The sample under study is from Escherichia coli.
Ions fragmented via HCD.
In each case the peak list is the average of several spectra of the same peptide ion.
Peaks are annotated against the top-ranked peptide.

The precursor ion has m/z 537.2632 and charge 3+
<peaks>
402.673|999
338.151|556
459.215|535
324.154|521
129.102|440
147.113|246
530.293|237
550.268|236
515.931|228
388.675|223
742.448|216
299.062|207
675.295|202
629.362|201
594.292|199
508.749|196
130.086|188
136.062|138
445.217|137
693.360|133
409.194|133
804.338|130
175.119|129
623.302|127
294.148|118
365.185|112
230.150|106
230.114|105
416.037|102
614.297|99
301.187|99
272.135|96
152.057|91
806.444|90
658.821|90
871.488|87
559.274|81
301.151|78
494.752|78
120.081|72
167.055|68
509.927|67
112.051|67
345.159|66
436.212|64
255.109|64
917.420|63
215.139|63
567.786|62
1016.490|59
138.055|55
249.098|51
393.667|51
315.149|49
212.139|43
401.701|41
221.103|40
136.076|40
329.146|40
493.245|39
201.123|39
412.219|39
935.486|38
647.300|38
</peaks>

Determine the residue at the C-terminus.
That is lysine (K).

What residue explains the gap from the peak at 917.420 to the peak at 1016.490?
Measured gap 99.070 versus residue mass 99.068: a match to valine (V).

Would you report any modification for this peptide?
Yep: oxidation on M12.

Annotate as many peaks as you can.
- y1, 147.113
- y2, 294.148
- y3, 365.185
- y4, 493.245
- y5, 594.292
- y6, 693.360
- y7, 806.444
- y8, 935.486
- b2, 272.135
- b3, 409.194
- b5, 675.295
- b5^2, 338.151
- b6, 804.338
- b6^2, 402.673
- b7, 917.420
- b7^2, 459.215
- b8, 1016.490
- b8^2, 508.749
- b9^2, 559.274
- b10^2, 623.302
- b11^2, 658.821
- y1-H2O, 129.102
- y1-NH3, 130.086
- y2-CH4SO, 230.150
- y3-CH4SO, 301.187
- y5-CH4SO, 530.293
- y6-CH4SO, 629.362
- y7-CH4SO, 742.448
- y8-CH4SO, 871.488
- b2-NH3, 255.109
- b5-H2O^2, 329.146
- b6-H2O^2, 393.667
- b9-H2O^2, 550.268
- b10-H2O^2, 614.297
- a5, 647.300
- prec-CH4SO^3, 515.931
- internal-VT, 201.123
- internal-TQ, 230.114
- internal-TQA, 301.151

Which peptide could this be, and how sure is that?
  DRHEHELVTQAM(+15.99)K (confidence 99%)